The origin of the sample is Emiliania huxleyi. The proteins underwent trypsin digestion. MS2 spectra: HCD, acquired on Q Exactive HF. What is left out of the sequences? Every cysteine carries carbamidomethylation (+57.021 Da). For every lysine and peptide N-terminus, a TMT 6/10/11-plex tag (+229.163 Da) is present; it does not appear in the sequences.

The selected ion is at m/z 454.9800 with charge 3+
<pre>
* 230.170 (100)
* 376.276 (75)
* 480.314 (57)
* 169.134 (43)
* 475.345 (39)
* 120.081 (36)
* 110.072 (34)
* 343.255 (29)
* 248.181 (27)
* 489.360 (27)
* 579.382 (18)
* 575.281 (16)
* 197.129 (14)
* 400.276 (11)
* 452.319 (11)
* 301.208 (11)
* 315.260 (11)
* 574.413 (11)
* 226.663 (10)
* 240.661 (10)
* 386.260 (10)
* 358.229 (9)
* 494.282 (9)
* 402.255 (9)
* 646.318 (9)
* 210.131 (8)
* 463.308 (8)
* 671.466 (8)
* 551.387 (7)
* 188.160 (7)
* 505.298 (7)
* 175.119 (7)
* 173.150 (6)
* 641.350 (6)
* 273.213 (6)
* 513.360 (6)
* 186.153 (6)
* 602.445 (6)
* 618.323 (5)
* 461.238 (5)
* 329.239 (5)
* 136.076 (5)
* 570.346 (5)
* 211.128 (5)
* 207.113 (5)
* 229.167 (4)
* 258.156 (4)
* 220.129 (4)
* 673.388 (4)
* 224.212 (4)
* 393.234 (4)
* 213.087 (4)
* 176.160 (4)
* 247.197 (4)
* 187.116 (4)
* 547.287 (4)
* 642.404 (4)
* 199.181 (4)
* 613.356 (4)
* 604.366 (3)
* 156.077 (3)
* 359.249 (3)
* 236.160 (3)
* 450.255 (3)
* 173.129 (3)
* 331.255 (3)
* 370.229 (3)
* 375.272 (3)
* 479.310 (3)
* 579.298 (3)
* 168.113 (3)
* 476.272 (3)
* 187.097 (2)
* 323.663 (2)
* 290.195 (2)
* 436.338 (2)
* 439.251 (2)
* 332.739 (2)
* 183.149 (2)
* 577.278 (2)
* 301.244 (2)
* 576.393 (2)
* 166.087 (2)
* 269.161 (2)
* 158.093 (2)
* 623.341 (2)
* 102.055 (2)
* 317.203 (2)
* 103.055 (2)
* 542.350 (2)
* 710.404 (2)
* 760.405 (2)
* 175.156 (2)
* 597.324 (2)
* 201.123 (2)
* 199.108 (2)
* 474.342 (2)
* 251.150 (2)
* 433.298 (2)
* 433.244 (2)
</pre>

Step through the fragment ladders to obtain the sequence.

The neutral mass calculated from the precursor m/z 454.9800 and charge 3+ is 1361.918 Da.

y-ion ladder, read starting at the C-terminus, from H2O plus a proton (19.018):
y1 376.276: +357.258 = K(+229.16)
y2 475.345: +99.069 = V
y3 574.413: +99.068 = V
y4 671.466: +97.053 = P
Spacing between the final y ion and MH+: 691.46 = a gap, left open

b series (read from the N-terminus; start 1.007, a proton):
b1 343.255: +342.248 = L/I with the terminal +229.16
b2 480.314: +137.059 = H
b3 579.382: +99.068 = V

Between the cleavages of b 579.382 and y 671.466, by the precursor mass: 113.08 = L/I

So the match is LHVIPVVK, and its mass works out to 1361.916 Da. These steps cannot tell L from I.

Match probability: 0.99
Fragment annotation:
376.276 y1+
475.345 y2+
574.413 y3+
671.466 y4+
343.255 b1+
480.314 b2+
240.661 b2++
579.382 b3+
290.195 b3++
359.249 y1-NH3+
386.260 b5-H2O++
315.260 a1+
452.319 a2+
551.387 a3+
110.072 imm H
230.170 tag ion